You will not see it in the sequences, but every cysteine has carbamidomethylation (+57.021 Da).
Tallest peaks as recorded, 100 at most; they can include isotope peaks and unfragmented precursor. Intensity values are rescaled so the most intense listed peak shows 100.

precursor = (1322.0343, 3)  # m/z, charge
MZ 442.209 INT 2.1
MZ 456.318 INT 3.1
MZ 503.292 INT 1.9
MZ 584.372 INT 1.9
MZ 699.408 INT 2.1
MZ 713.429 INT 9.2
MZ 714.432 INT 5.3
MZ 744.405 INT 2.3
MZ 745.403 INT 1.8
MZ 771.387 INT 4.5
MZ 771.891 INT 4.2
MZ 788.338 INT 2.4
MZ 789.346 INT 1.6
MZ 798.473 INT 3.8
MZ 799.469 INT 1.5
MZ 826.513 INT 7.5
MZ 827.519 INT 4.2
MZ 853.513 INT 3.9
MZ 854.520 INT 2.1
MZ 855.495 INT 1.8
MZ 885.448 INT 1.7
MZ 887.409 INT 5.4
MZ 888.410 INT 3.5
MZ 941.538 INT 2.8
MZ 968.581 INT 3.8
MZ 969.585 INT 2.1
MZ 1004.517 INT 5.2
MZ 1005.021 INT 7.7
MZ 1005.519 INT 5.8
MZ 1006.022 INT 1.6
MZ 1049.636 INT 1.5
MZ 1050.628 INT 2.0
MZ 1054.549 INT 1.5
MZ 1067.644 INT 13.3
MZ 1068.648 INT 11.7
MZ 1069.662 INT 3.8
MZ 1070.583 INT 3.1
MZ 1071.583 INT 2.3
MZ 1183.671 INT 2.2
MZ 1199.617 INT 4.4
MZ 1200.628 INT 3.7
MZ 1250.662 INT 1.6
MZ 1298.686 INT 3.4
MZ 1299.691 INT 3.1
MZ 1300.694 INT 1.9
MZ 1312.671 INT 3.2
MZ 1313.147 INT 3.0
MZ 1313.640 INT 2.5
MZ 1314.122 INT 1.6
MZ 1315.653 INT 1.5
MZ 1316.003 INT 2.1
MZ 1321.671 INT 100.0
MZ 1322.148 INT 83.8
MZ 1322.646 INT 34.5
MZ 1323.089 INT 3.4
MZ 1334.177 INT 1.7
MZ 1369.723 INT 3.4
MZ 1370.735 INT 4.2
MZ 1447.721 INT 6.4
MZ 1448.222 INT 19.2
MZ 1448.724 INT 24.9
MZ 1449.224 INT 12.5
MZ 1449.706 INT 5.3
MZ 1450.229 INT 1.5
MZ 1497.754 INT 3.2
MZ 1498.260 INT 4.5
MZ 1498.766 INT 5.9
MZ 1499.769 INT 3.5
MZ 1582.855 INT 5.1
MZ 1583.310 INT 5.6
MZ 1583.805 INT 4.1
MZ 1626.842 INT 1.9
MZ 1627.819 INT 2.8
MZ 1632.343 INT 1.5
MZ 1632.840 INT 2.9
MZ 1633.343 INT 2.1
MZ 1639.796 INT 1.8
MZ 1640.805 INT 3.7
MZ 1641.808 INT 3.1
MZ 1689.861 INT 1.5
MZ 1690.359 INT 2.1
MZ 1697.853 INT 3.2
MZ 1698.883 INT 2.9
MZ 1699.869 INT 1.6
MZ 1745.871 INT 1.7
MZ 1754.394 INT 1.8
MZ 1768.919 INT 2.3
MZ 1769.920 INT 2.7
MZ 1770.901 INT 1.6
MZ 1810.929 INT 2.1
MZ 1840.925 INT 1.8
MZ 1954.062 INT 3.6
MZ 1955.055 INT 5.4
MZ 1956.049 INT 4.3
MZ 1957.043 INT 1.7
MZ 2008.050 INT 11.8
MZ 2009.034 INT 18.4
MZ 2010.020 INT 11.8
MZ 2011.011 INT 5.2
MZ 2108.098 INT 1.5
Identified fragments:
| m/z | ion |
|---|---|
| 442.209 | internal PMGGV |
| 456.318 | b4 |
| 503.292 | y4 |
| 584.372 | b5 |
| 699.408 | b6 |
| 713.429 | y6 |
| 714.432 | y6 isotope |
| 798.473 | b7 |
| 799.469 | b7 isotope |
| 826.513 | y7 |
| 827.519 | y7 isotope |
| 855.495 | b8 |
| 885.448 | y16 2+ |
| 941.538 | y8 |
| 968.581 | b9 |
| 969.585 | b9 isotope |
| 1005.021 | y19 2+ |
| 1005.519 | y19 2+ isotope |
| 1006.022 | y19 2+ 2nd isotope |
| 1049.636 | b10-H2O |
| 1050.628 | b10-NH3 |
| 1054.549 | y20 2+ |
| 1067.644 | b10 |
| 1068.648 | b10 isotope |
| 1070.583 | y9 |
| 1071.583 | y9 isotope |
| 1199.617 | y10 |
| 1200.628 | y10 isotope |
| 1298.686 | y11 |
| 1299.691 | y11 isotope |
| 1300.694 | y11 2nd isotope |
| 1334.177 | y27 2+ |
| 1369.723 | y12 |
| 1370.735 | y12 isotope |
| 1448.222 | y29 2+ |
| 1448.724 | y29 2+ isotope |
| 1449.224 | y29 2+ 2nd isotope |
| 1497.754 | y30 2+ |
| 1498.260 | y30 2+ isotope |
| 1498.766 | y30 2+ 2nd isotope |
| 1627.819 | y14 |
| 1632.343 | y33 2+ |
| 1632.840 | y33 2+ isotope |
| 1633.343 | y33 2+ 2nd isotope |
| 1689.861 | y34 2+ |
| 1690.359 | y34 2+ isotope |
| 1698.883 | y15 |
| 1769.920 | y16 |
| 1840.925 | y17 |
| 1954.062 | b20 |
| 1955.055 | b20 isotope |
| 1956.049 | b20 2nd isotope |
| 1957.043 | b20 3rd isotope |
| 2009.034 | y19 |
| 2108.098 | y20 |
Leading candidate: TLKIQDVGLVPMGGVMSGAVPAAAAQ[+0.9840]EAVEEDIPIAKER picked at isotope +2
Match probability: 0.90
Mods: deamidation on Q26; Elemental formula: C172H289N45O57S2; Monoisotopic mass: 3961.0540 Da; Share of listed intensity explained: 41%; Protein: Large ribosomal subunit protein bL12m (MRPL12, P52815); Location: 89-127; Neutral mass: 3963.081 Da (M+2 peak); Order not shown by the fragments: T1-I4, P11-M12, G13-A19, P21-A22, Q26-E27, P34-I35, A36-R39

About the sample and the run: Species in the dataset: Homo sapiens and Mus musculus. Digestion enzyme: trypsin. Spectra from Q Exactive.